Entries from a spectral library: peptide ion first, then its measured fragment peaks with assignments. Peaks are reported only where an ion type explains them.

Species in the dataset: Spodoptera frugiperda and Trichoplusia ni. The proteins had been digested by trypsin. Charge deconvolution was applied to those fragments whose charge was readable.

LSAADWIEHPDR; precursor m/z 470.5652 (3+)
(653.300 100) <y(5)>,(766.385 78) <y(6)>,(524.258 72) <y(4)>
(387.200 60) <y(3)>,(1067.490 59) <y(8)>,(1138.527 49) <y(9)>
(159.092 35) <W immonium>,(952.460 27) <y(7)>,(1296.602 27) <y(11)>
(173.129 26) <a(2)>,(175.119 26) <y(1)>,(1209.566 22) <y(10)>
(201.124 19) <b(2)>,(183.113 17) <b(2)-H2O>,(345.142 16) <int SAAD>
(935.440 12) <y(7)-NH3>,(635.285 10) <y(5)-H2O>,(230.115 10) <int SAA>
(258.109 10) <int AAD>,(254.150 9) <b(3)-H2O>,(373.151 9) <int ADW>
(383.698 9) <y(6)²⁺>
Confidence: very high

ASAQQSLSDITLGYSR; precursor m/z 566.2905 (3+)
(482.235 100) <y(4)>,(595.322 64) <y(5)>,(696.370 57) <y(6)>
(136.076 37) <Y immonium>,(175.119 21) <y(1)>,(289.155 7) <y(5)-H2O²⁺>
(573.260 7) <b(6)>,(212.104 7) <b(3)-H2O>,(773.371 6) <b(8)>
(425.217 6) <y(3)>,(287.136 6) <int SAQ>,(686.359 5) <b(7)>
Confidence: very high

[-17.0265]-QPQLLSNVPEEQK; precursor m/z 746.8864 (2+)
(337.151 100) <b(3)>,(630.311 64) <y(5)>,(930.452 47) <y(8)>
(450.235 35) <b(4)>,(1043.538 16) <y(9)>,(422.242 15) <a(4)>
(843.420 14) <y(7)>,(563.319 9) <b(5)>,(729.380 9) <y(6)>
(484.203 8) <int PEEQ>,(275.172 6) <y(2)>,(612.299 6) <y(5)-H2O>
(258.144 6) <y(2)-NH3>,(863.456 6) <b(8)>,(356.146 5) <int PEE>
(147.112 5) <y(1)>,(209.092 5) <b(2)>,(386.204 4) <y(3)-H2O>
(197.128 4) <int VP>,(129.102 4) <y(1)-H2O>,(242.149 3) <int QL>
(404.214 3) <y(3)>,(214.154 2) <int QL-CO>,(1156.622 2) <y(10)>
(257.161 2) <y(2)-H2O>,(913.428 2) <y(8)-NH3>,(130.086 2) <y(1)-NH3>
(1026.503 2) <y(9)-NH3>,(227.101 2) <int PE>,(181.097 1) <a(2)>
(199.108 1) <int PE-CO>,(826.393 1) <y(7)-NH3>,(169.133 1) <int VP-CO>
(202.083 1) <int SN>
Confidence: very high

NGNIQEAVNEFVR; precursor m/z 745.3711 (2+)
(1091.569 100) <y(9)>,(963.486 72) <y(8)>,(834.450 61) <y(7)>
(175.119 27) <y(1)>,(1204.628 26) <y(10)>,(763.407 26) <y(6)>
(286.116 22) <b(3)>,(945.461 20) <y(8)-H2O>,(120.081 16) <F immonium>
Confidence: very high

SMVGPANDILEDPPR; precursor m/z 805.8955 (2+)
(369.225 100) <y(3)>,(1293.648 37) <y(12)>,(219.080 22) <b(2)>
(1236.629 21) <y(11)>,(726.380 21) <y(6)>,(1068.532 19) <y(9)>
(191.085 17) <a(2)>,(839.466 14) <y(7)>,(954.486 12) <y(8)>
(175.119 9) <y(1)>,(1139.570 7) <y(10)>,(1392.711 7) <y(13)>
(618.820 6) <y(11)²⁺>,(647.323 5) <y(12)²⁺>,(868.392 5) <b(9)-NH3>
(398.168 5) <int PAND>,(613.294 4) <y(5)>,(169.097 3) <int PA>
(484.253 3) <y(4)>,(155.081 2) <int GP>,(352.203 2) <y(3)-NH3>
(226.117 2) <int GPA>,(272.171 2) <y(2)>,(340.161 2) <int GPAN>
(351.215 2) <y(3)-H2O>,(375.172 2) <b(4)>,(318.149 1) <b(3)>
(283.140 1) <int PAN>,(511.252 1) <int PANDI>
Confidence: very high